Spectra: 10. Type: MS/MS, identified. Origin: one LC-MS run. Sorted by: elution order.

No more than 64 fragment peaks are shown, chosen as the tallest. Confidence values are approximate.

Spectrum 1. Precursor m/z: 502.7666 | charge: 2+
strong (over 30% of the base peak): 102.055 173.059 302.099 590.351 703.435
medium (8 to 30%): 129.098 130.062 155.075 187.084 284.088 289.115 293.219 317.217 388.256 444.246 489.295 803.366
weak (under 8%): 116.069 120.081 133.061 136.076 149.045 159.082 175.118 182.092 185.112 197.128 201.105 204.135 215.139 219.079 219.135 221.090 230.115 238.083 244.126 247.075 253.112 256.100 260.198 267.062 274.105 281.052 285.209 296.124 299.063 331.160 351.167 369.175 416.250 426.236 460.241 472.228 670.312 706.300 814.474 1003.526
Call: DGEITTAGIK
Confidence in the match: confident, 99%
Annotated peaks:
y2+ 260.20
y3+ 317.22
y4+ 388.26
y6+ 590.35
y7+ 703.44
b2+ 173.06
b3+ 302.10
y8-H2O+ 814.47
b3-H2O+ 284.09
b7-H2O+ 670.31
a3+ 274.11
int IT-H2O 197.13
int IT 215.14
int TAG 230.12
int TTAG 331.16
imm(E) 102.06

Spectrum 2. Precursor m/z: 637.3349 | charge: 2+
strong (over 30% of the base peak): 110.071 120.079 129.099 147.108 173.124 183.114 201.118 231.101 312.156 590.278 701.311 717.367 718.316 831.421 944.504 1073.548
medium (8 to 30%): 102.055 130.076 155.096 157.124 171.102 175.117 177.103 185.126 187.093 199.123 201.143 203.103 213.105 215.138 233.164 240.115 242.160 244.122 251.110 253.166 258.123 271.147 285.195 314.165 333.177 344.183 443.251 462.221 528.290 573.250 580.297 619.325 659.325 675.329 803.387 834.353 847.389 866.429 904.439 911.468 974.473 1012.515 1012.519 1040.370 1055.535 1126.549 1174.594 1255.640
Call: VTELLQQEGEK
Confidence in the match: confident, 99%
Annotated peaks:
y3+ 333.18
y4+ 462.22
y5+ 590.28
y7+ 831.42
y8+ 944.50
y9+ 1073.55
y10+ 1174.59
b4+ 443.25
y5-NH3+ 573.25
y6-NH3+ 701.31
y9-H2O+ 1055.54
b2-H2O+ 183.11
b3-H2O+ 312.16
int TEL 344.18
imm(E) 102.06

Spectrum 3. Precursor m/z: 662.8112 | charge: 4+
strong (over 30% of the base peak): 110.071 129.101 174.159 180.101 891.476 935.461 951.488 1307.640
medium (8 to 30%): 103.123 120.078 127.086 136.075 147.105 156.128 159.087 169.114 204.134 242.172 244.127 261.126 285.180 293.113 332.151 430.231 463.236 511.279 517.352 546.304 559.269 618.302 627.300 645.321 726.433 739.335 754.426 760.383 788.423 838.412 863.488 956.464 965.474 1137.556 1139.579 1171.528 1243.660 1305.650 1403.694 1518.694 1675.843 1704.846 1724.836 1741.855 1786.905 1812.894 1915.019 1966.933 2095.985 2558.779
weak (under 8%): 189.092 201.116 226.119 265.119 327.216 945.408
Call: LM(+15.99)YEGQWPSHPTAAGAPVGHDPEGK
Confidence in the match: probable, 90%
Annotated peaks:
y2+ 204.13
y4+ 430.23
y7+ 739.34
y8+ 838.41
y9+ 935.46
y15+ 1403.69
y18+ 1724.84
y21+ 2095.99
b2+ 261.13
b19+ 1966.93
y1-H2O+ 129.10
y12-NH3++ 559.27
y14-NH3++ 645.32
int GAP 226.12
imm(H) 110.07
imm(Y) 136.08
Another precursor seems to contribute: STDAYELSVANR, 2+, precursor 663.32. Ions: y5+ 546.30, y7+ 788.42, y8+ 951.49, y10+ 1137.56

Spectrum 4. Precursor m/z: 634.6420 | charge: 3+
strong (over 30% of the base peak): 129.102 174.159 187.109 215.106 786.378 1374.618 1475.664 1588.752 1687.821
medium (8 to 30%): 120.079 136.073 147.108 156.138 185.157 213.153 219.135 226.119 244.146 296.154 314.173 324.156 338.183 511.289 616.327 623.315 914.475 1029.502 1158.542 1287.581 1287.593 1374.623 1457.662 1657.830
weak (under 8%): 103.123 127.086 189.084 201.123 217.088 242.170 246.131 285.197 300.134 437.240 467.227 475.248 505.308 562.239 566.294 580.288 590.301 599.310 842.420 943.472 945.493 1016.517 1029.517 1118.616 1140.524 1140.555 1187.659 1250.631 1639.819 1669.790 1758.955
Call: DVVITSEEDKYGVEYR
Confidence in the match: confident, 99%
Annotated peaks:
y2+ 338.18
y3+ 467.23
y4+ 566.29
y5+ 623.32
y6+ 786.38
y7+ 914.48
y8+ 1029.50
y9+ 1158.54
y10+ 1287.58
y11+ 1374.62
y12+ 1475.66
y13+ 1588.75
y14+ 1687.82
b3+ 314.17
y9-H2O+ 1140.52
y12-H2O+ 1457.66
a2+ 187.11
imm(Y) 136.07

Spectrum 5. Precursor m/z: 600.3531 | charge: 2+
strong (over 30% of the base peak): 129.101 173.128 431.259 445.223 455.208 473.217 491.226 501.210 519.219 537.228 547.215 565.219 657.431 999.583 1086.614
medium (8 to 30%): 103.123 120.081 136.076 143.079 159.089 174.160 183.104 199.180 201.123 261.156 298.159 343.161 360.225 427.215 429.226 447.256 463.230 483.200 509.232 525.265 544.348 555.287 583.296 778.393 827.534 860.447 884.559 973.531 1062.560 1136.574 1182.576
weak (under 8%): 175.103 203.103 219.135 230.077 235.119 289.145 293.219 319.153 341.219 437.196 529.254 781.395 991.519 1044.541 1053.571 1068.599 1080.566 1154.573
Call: LSDGGLLIAVGGK
Confidence in the match: confident, 99%
Annotated peaks:
y3+ 261.16
y4+ 360.23
y5+ 431.26
y6+ 544.35
y7+ 657.43
y9+ 827.53
y10+ 884.56
y11+ 999.58
y12+ 1086.61
b2+ 201.12
y1-H2O+ 129.10
y12-H2O+ 1068.60
b6-H2O+ 525.27
a2+ 173.13
int DGG 230.08
int GGLL 341.22
int DGGL 343.16

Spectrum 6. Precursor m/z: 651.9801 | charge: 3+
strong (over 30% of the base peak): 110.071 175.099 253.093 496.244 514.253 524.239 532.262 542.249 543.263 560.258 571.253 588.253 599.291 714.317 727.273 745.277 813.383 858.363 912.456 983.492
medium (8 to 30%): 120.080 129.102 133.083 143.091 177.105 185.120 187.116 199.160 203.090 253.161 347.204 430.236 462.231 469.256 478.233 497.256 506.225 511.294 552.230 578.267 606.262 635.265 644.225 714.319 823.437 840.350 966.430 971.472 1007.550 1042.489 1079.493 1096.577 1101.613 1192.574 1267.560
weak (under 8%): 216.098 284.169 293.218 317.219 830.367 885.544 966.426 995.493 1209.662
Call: HDFDETLLAVVDHDTAR
Confidence in the match: confident, 99%
Annotated peaks:
y3+ 347.20
y4+ 462.23
y5+ 599.29
y6+ 714.32
y7+ 813.38
y8+ 912.46
y9+ 983.49
y10+ 1096.58
y11+ 1209.66
b2+ 253.09
b6+ 745.28
b7+ 858.36
b9+ 1042.49
b6-H2O+ 727.27
b7-H2O+ 840.35
a7+ 830.37
imm(H) 110.07
imm(F) 120.08

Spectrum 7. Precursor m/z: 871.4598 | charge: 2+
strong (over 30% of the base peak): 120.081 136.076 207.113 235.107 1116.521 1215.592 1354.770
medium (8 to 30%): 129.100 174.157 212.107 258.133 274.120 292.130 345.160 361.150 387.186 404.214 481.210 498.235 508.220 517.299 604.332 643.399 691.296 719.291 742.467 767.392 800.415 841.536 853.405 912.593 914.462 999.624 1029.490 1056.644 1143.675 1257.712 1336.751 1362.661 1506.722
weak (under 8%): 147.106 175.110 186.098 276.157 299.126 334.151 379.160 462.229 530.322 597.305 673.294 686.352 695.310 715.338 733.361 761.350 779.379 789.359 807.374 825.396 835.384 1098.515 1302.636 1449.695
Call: GGASDPNSGSAVVLEIIR
Confidence in the match: probable, 90%
Annotated peaks:
y4+ 530.32
y7+ 841.54
y8+ 912.59
y9+ 999.62
y10+ 1056.64
y11+ 1143.68
y12+ 1257.71
y13+ 1354.77
y13-H2O+ 1336.75
Another precursor seems to contribute: YAGSFVSDFYSLQEK, 2+, precursor 870.91. Ions: b2+ 235.11, y2+ 276.16, b3+ 292.13, b4+ 379.16, y3+ 404.21, y4+ 517.30, y5+ 604.33, y6+ 767.39, y7+ 914.46, y8+ 1029.49, y9+ 1116.52, y10+ 1215.59, y11+ 1362.66, y12+ 1449.70, y13+ 1506.72

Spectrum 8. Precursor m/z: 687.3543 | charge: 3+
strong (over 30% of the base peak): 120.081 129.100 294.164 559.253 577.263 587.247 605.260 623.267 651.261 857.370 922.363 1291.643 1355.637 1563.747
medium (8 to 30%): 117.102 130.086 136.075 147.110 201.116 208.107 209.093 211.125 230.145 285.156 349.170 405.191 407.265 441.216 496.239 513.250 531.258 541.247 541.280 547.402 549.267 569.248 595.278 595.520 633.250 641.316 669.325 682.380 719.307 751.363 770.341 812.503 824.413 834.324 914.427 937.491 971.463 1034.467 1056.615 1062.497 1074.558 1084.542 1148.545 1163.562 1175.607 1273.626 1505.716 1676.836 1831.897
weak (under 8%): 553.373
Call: VQGVIGEAMTHINTLFSDK
Confidence in the match: confident, 99%
Annotated peaks:
y1+ 147.11
y3+ 349.17
y4+ 496.24
y7+ 824.41
y8+ 937.49
y9+ 1074.56
y10+ 1175.61
y14+ 1563.75
y15+ 1676.84
b3+ 285.16
y1-NH3+ 130.09
imm(F) 120.08

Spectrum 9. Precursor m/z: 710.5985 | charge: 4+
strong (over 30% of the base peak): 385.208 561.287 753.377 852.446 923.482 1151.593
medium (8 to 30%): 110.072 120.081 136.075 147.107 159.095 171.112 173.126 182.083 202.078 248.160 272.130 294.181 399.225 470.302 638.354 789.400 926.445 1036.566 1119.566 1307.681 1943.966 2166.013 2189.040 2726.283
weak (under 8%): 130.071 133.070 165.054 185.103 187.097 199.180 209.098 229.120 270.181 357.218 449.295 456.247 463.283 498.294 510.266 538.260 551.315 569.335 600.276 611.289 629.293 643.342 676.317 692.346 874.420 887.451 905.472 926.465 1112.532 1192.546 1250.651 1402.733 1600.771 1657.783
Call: LSIEAHPFWTGPLDYWHLDPSETK
Confidence in the match: probable, 90%
Annotated peaks:
y2+ 248.16
y5+ 561.29
y6+ 676.32
y7+ 789.40
y8+ 926.47
y9+ 1112.53
y13+ 1600.77
y14+ 1657.78
y18+ 2189.04
y23+ 2726.28
y10-H2O++ 629.29
a2+ 173.13
imm(H) 110.07
imm(F) 120.08
imm(Y) 136.08
imm(W) 159.10
Another precursor seems to contribute: LGVDIAVDSTGVFK, 2+, precursor 710.89. Ions: b2+ 171.11, b3+ 270.18, y2+ 294.18, b4+ 385.21, b5+ 498.29, y6+ 638.35, y7+ 753.38, y8+ 852.45, y9+ 923.48, y10+ 1036.57, y11+ 1151.59, y13+ 1307.68

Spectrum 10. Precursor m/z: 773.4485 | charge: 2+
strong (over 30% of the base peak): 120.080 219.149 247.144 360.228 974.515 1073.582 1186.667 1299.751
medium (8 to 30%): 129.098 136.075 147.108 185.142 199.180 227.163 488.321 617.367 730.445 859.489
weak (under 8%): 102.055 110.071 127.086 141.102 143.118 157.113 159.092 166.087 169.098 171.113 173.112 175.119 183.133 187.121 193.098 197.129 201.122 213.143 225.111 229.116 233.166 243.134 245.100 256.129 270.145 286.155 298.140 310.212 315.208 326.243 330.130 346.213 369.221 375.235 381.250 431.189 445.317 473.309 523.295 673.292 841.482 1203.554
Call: FVLLVDEIEILSR
Confidence in the match: confident, 99%
Annotated peaks:
y1+ 175.12
y3+ 375.24
y4+ 488.32
y5+ 617.37
y6+ 730.45
y7+ 859.49
y8+ 974.52
y9+ 1073.58
y10+ 1186.67
y11+ 1299.75
b2+ 247.14
b3+ 360.23
b4+ 473.31
y7-H2O+ 841.48
a2+ 219.15
a4+ 445.32
int LS 201.12
int EI 243.13
int VLL 326.24
imm(E) 102.06
imm(F) 120.08

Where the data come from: Proteins were subjected to digestion with trypsin.